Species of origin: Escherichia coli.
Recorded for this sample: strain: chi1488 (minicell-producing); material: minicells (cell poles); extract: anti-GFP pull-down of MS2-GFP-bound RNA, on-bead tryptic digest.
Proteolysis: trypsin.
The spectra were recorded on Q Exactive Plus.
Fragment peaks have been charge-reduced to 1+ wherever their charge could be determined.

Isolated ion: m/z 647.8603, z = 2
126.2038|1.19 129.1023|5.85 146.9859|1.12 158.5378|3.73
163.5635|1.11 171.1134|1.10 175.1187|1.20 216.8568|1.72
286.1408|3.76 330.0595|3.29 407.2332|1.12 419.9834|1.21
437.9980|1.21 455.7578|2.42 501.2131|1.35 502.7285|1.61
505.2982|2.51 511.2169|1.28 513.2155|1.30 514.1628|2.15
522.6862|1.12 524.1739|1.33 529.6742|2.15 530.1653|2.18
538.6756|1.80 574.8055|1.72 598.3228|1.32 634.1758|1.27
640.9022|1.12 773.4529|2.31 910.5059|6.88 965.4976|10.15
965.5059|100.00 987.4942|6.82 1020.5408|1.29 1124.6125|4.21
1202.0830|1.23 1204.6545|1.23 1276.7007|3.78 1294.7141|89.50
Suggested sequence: VADVHKEQLQK (prob. 90%)
Precursor error: +1.5 ppm
Bonds covered: 7 of 10
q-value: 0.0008
Taxon: Escherichia coli
Precursor neutral mass: 1293.706 Da
Order not shown by the fragments: K6-L9
Annotated peaks: y6 773.4529, y7 910.5059, y7^2+ 455.7578, y8^2+ 505.2982, y9 1124.6125, y10^2+ 598.3228, b2 171.1134, b3 286.1408, b9 1020.5408, b10^2+ 574.8055, y1-H2O 129.1023, precursor 1294.7141